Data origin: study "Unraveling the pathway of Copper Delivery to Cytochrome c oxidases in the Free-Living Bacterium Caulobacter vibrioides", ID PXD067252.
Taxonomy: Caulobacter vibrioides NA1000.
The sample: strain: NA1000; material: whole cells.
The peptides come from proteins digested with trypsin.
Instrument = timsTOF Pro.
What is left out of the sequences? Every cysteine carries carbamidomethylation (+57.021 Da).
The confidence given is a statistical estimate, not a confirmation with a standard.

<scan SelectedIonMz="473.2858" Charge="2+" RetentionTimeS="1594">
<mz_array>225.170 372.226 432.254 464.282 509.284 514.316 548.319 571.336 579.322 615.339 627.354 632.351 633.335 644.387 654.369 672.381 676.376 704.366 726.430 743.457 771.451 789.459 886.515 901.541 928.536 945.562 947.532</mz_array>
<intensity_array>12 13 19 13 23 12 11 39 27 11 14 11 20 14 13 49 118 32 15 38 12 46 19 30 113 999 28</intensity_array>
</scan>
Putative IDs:
1. RLPFGTVR	near certain
Formula: C43H72N14O10
Calculated monoisotopic mass: 944.5556 Da
Error: +1.5 ppm
Matched intensity: 80%
Backbone bonds with an ion: 7 of 7
Observed mass: 944.557 Da
Residues the ladder does not order: none
Assigned peaks: y4 432.254; parent-H2O++ 464.282; b4 514.316; b5 571.336; y5 579.322; a6 644.387; b6-H2O 654.369; b6 672.381; y6 676.376; a7 743.457; b7 771.451; y7 789.459; parent 945.562